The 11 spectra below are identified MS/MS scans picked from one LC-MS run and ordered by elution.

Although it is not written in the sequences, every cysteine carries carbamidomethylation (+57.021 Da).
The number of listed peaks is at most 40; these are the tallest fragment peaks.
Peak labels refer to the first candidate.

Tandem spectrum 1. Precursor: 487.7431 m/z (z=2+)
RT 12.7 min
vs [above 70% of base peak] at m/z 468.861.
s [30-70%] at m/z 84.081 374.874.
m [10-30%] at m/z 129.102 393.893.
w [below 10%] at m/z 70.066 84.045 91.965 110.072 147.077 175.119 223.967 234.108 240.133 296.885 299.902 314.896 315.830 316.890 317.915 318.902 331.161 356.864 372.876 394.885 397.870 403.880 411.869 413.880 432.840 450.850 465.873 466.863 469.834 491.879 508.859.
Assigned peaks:
  147.077 y_1
  234.108 y_2
  331.161 y_3
  240.133 b_2-H2O
  70.066 imm. P
  84.045 imm. E-H2O
  84.081 imm. K-NH3
First choice: KEEEKPSQ
Estimated confidence: 0.90
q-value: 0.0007

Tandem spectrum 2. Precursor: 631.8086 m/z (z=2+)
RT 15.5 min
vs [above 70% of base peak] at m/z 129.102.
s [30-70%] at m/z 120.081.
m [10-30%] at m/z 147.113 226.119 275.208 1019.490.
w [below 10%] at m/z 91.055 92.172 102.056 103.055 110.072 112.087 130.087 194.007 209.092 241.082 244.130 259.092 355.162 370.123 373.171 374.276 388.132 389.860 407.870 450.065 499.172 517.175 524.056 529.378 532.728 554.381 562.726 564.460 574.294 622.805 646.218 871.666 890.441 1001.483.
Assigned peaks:
  147.113 y_1
  275.208 y_2
  374.276 y_3
  890.441 y_7
  1019.490 y_8
  574.294 y_9²⁺
  244.130 b_2
  373.171 b_3
  129.102 y_1-H2O
  130.087 y_1-NH3
  1001.483 y_8-H2O
  226.119 b_2-H2O
  355.162 b_3-H2O
  622.805 precursor-H2O²⁺
  370.123 internal-EEE-H2O
  388.132 internal-EEE
  517.175 internal-EEEE
  102.056 imm. E
First choice: DKEEEEEVKK
Estimated confidence: 0.99
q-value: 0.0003

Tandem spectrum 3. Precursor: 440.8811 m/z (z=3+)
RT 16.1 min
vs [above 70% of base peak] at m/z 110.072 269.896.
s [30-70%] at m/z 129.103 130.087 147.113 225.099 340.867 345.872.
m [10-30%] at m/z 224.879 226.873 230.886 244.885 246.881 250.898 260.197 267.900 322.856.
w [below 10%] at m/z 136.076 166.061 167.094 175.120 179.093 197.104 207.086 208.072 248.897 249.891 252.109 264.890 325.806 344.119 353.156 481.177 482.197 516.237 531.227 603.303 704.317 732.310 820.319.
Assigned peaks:
  147.113 y_1
  260.197 y_2
  603.303 y_6
  225.099 b_2
  353.156 b_3
  482.197 b_4
  531.227 b_10²⁺
  129.103 y_1-H2O
  130.087 y_1-NH3
  207.086 b_2-H2O
  197.104 a_2
  344.119 internal-NGGD
  110.072 imm. H
First choice: SHQEVHNGGDLK
Estimated confidence: 0.99
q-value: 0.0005

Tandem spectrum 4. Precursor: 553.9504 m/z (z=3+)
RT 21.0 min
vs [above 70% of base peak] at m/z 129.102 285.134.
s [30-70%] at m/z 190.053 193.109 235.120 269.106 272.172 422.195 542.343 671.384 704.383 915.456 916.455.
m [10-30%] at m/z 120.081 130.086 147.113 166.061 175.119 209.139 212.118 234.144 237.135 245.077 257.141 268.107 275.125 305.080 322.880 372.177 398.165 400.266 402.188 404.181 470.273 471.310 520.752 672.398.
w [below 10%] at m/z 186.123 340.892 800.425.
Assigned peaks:
  147.113 y_1
  234.144 y_2
  470.273 y_4
  704.383 y_6
  285.134 b_2
  422.195 b_3
  129.102 y_1-H2O
  130.086 y_1-NH3
  404.181 b_3-H2O
  257.141 a_2
  372.177 internal-PHH
  120.081 imm. F
First choice: FHHMFAGKPHHVSK
Estimated confidence: 0.90
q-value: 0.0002

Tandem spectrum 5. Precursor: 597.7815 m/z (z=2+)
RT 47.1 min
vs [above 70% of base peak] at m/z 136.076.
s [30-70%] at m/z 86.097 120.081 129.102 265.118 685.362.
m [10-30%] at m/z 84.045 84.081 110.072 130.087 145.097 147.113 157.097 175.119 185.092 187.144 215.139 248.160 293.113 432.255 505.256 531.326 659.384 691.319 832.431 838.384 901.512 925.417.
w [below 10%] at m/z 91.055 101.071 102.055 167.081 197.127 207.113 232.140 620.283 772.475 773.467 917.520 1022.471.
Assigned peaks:
  175.119 y_1
  232.140 y_2
  505.256 y_5
  620.283 y_6
  691.319 y_7
  838.384 y_8
  925.417 y_9
  1022.471 y_10
  145.097 a_2
  120.081 imm. F
First choice: TAPSFADAAMGR
Estimated confidence: 0.99
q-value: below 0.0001
Likely interfering peptide: YEELQVTVGR (2+), giving b_2 293.113, y_4 432.255, y_5 531.326, y_6 659.384, y_8 901.512

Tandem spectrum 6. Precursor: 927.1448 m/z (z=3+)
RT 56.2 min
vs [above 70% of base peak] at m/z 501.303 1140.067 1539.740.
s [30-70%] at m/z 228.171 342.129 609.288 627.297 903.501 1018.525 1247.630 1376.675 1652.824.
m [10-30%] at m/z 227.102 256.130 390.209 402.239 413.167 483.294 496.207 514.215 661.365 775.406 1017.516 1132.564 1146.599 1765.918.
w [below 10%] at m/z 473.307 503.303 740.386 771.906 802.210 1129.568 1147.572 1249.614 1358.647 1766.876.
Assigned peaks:
  390.209 y_4
  503.303 y_5
  661.365 y_7
  775.406 y_8
  903.501 y_9
  1018.525 y_10
  1146.599 y_11
  1247.630 y_12
  1376.675 y_13
  1539.740 y_14
  1652.824 y_15
  1765.918 y_16
  1140.067 y_21²⁺
  402.239 b_4
  501.303 b_5
  1129.568 y_11-NH3
  1358.647 y_13-H2O
  256.130 b_3-H2O
  483.294 b_5-H2O
  473.307 a_5
  227.102 internal-PE
  228.171 internal-VK
  342.129 internal-PED
  413.167 internal-PEDA
  514.215 internal-PEDAT
  627.297 internal-PEDATL
First choice: SSVKVPEDATLLYETQDKNSAIAGSR
Estimated confidence: 0.99
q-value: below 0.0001

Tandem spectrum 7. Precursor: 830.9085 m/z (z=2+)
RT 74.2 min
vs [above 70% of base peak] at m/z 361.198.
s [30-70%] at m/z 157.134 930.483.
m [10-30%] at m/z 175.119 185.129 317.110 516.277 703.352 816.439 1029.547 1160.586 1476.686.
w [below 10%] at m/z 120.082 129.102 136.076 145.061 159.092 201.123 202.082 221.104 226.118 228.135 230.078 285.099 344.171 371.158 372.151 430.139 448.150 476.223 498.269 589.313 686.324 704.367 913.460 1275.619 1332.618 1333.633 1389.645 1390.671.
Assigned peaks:
  175.119 y_1
  361.198 y_2
  476.223 y_3
  589.313 y_4
  703.352 y_5
  816.439 y_6
  930.483 y_7
  1029.547 y_8
  1160.586 y_9
  1275.619 y_10
  1332.618 y_11
  1389.645 y_12
  1476.686 y_13
  185.129 b_2
  344.171 y_2-NH3
  686.324 y_5-NH3
  913.460 y_7-NH3
  157.134 a_2
  145.061 internal-SG
  201.123 internal-IS
  202.082 internal-SGG
  228.135 internal-NL
  230.078 internal-GGD
  317.110 internal-SGGD
  159.092 imm. W
  1333.633 y_11 M+1
First choice: AISGGDMVNLNLDWR
Estimated confidence: 0.99
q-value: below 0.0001

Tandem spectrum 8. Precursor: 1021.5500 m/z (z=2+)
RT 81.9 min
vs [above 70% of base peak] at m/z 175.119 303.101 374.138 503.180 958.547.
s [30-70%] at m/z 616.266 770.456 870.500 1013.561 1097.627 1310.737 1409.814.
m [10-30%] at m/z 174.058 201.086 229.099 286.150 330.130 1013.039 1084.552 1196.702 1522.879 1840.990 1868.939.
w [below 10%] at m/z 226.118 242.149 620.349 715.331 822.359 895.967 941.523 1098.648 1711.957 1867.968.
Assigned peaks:
  175.119 y_1
  620.349 y_5
  958.547 y_8
  770.456 y_13²⁺
  870.500 y_15²⁺
  174.058 b_1
  303.101 b_2
  374.138 b_3
  503.180 b_4
  616.266 b_5
  715.331 b_6
  1084.552 b_9
  1867.968 b_16
  286.150 y_2-NH3
  941.523 y_8-NH3
  1097.627 y_9-NH3
  1196.702 y_10-NH3
  1310.737 y_11-NH3
  1409.814 y_12-NH3
  1522.879 y_13-NH3
  1013.039 precursor-NH3²⁺
  201.086 internal-EA
  226.118 internal-PQ
  242.149 internal-QL
  330.130 internal-EAE
First choice: (+42.01)-MEAEIVNVRPQLGFIQR
Estimated confidence: 0.99
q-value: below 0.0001

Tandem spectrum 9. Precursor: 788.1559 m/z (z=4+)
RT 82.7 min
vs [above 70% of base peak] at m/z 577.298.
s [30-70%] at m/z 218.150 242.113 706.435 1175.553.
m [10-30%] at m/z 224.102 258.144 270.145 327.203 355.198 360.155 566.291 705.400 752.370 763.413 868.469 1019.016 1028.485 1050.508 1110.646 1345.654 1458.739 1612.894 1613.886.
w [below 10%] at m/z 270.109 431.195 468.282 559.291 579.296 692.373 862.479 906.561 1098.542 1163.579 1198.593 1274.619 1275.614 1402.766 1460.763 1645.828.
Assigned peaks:
  218.150 y_2
  577.298 y_5
  705.400 y_6
  1028.485 y_8
  1175.553 y_9
  1274.619 y_10
  1345.654 y_11
  1458.739 y_12
  1019.016 y_18²⁺
  559.291 y_5-H2O
  270.145 b_3-H2O
  224.102 internal-PSG-H2O
  242.113 internal-PSG
  258.144 internal-SGL
  355.198 internal-PSGL
  360.155 internal-PFD
  431.195 internal-PFDA
  468.282 internal-PSGLL
  1275.614 y_10 M+1
First choice: LSSPSGLLAESAPASHSVLAVFCYKPFDAK
Estimated confidence: 0.90
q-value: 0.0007

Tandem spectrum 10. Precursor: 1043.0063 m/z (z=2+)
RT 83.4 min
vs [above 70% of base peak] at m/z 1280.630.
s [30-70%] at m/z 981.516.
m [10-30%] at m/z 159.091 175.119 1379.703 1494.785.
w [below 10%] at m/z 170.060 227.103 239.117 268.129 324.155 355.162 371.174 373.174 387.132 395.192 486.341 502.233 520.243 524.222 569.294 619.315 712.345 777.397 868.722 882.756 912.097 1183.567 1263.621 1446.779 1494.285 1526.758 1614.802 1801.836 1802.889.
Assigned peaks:
  175.119 y_1
  712.345 y_6
  981.516 y_9
  1183.567 y_11
  1280.630 y_12
  1379.703 y_13
  1526.758 y_14
  371.174 b_3
  1263.621 y_12-NH3
  373.174 internal-PSTS
  520.243 internal-PSTSF
  569.294 internal-PSDGLV
  159.091 imm. W
First choice: WPSTSFVPSDGLVTAMAYR
Estimated confidence: 0.90
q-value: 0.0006

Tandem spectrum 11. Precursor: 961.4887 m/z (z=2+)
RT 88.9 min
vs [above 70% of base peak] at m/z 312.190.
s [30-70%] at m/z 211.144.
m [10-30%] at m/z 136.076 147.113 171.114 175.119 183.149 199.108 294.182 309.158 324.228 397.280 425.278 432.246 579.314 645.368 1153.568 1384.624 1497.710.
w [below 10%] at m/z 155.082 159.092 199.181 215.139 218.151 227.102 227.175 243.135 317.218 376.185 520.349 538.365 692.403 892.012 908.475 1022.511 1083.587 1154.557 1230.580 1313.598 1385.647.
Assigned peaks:
  147.113 y_1
  218.151 y_2
  317.218 y_3
  432.246 y_4
  579.314 y_5
  692.403 y_6
  908.475 y_8
  1022.511 y_9
  1153.568 y_10
  1313.598 y_11
  1384.624 y_12
  1497.710 y_13
  199.108 b_2
  312.190 b_3
  425.278 b_4
  538.365 b_5
  1230.580 b_11
  294.182 b_3-H2O
  520.349 b_5-H2O
  171.114 a_2
  397.280 a_4
  183.149 internal-PL-CO
  199.181 internal-LI-CO
  211.144 internal-PL
  215.139 internal-EL-CO
  227.175 internal-LI
  243.135 internal-EL
  324.228 internal-PLI
  376.185 internal-LFD
First choice: TPLILACMNSELFDVAK
Estimated confidence: 0.99
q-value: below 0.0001

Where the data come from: Sampled organism(s): Arabidopsis thaliana. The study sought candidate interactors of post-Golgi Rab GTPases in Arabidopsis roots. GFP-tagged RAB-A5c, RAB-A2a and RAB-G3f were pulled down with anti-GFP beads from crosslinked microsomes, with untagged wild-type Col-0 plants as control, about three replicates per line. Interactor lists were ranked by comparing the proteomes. Experimental condition: strain: Col-0; material: roots; treatment: naphthyl acetic acid; dose: 5 µM; time: 3 days after treatment (17 days growth); medium: 0.3x Murashige and Skoog, 1% sucrose, liquid; extract: anti-GFP co-immunoprecipitation of crosslinked microsomes. Cleaved with trypsin. Acquisition was done on Q Exactive.